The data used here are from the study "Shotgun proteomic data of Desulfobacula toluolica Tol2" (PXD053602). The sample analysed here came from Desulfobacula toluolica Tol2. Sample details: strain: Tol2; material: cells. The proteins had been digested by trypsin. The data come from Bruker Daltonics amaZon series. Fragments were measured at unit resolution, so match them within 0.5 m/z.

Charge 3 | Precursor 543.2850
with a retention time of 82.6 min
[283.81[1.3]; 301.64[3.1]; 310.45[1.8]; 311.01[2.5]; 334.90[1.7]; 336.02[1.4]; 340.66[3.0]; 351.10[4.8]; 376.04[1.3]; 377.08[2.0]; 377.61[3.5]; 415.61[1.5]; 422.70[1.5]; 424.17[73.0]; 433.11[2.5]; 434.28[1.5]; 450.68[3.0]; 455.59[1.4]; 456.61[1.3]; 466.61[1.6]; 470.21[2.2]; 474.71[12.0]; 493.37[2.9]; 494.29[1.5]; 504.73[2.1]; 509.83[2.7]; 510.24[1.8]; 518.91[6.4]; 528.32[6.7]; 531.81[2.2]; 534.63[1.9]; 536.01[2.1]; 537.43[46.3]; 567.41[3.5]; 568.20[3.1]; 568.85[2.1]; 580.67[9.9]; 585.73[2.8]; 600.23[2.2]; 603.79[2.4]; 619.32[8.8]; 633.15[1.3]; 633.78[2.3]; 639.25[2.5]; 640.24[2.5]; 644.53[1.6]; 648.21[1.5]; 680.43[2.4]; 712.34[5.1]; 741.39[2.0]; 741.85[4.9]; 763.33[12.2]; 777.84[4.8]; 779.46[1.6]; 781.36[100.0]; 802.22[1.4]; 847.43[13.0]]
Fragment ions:
mz,ion
351.10,y(3) +GFK
493.37,y(5) +AA
847.43,y(8) +PEQ
424.17,y(8) 2+
474.71,y(9) 2+ +T
567.41,b(5)
680.43,b(6) +L
781.36,b(7) +T
603.79,b(11) 2+
741.39,b(14) 2+ +AGF
763.33,b(7)-H2O
537.43,precursor-H2O 3+
Plausible peptides:
* ARIPELTPEQAAGFK (0.99)
Mods: none
Formula: C73H118N20O22
Explained intensity: 69%
Bonds covered: 7 of 14
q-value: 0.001
Taxon: Desulfobacula toluolica
Residues whose order the peaks leave open: A1-E5, P8-Q10, G13-F14